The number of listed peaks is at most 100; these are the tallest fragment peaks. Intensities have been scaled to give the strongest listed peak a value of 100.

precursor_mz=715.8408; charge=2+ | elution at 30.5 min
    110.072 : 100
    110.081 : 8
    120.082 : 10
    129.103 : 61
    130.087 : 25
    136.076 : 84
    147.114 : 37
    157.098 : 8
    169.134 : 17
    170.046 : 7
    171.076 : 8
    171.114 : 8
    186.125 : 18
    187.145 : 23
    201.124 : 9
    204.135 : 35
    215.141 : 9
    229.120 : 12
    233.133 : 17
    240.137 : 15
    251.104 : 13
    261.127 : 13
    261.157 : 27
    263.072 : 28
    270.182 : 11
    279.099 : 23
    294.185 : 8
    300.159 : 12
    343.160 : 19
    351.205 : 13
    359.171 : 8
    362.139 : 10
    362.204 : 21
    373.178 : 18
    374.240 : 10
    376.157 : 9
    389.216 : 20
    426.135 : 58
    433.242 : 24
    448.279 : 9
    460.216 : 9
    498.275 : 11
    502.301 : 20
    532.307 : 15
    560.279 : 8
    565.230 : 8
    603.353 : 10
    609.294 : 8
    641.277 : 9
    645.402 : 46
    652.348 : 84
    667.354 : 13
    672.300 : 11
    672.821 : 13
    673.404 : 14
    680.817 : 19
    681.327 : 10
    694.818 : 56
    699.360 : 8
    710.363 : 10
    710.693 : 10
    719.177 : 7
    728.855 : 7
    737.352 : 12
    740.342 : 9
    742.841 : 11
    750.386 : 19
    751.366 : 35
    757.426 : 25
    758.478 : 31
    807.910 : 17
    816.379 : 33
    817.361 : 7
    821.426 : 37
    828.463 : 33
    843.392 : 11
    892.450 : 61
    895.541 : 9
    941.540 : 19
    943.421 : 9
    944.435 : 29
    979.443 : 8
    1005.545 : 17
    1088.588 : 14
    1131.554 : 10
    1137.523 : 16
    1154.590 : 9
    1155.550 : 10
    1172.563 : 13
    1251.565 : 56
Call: YDM[Oxidation]LAATM[Oxidation]LGQGK 0.99
Mods: oxidation on M3 and oxidation on M8; Calculated mass: 1429.6581 Da; Precursor error: +6.2 ppm; Matched intensity: 30%; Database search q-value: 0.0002; Observed mass: 1429.667 Da
Labelled peaks:
* 136.076 = Y immonium
* 129.103 = y1-H2O
* 426.135 = b3
* 147.114 = y1
* 821.426 = y8
* 204.135 = y2
* 828.463 = y9-CH4SO
* 757.426 = y8-CH4SO
* 130.087 = y1-NH3
* 279.099 = b2
* 502.301 = y5
* 389.216 = y4
* 750.386 = y7
* 186.125 = y2-H2O
* 1005.545 = y10
* 1088.588 = y11-CH4SO
* 251.104 = a2
* 362.139 = b3-CH4SO
* 376.157 = internal DM[Oxidation]L
Probable co-eluting peptide: RDNTTEVYSANHILVATGGK [z=3] - y3 261.157, y4 362.204, y5 433.242, y8 758.478, y9 895.541, b10 1137.523, b11 1251.565

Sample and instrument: Material from Saccharomyces cerevisiae was analysed. Experimental condition: material: mitochondria; genotype: wild type; method: Orbitrap Exploris 480, DDA positive mode. Protein cleavage by trypsin. Fragmentation mode: HCD.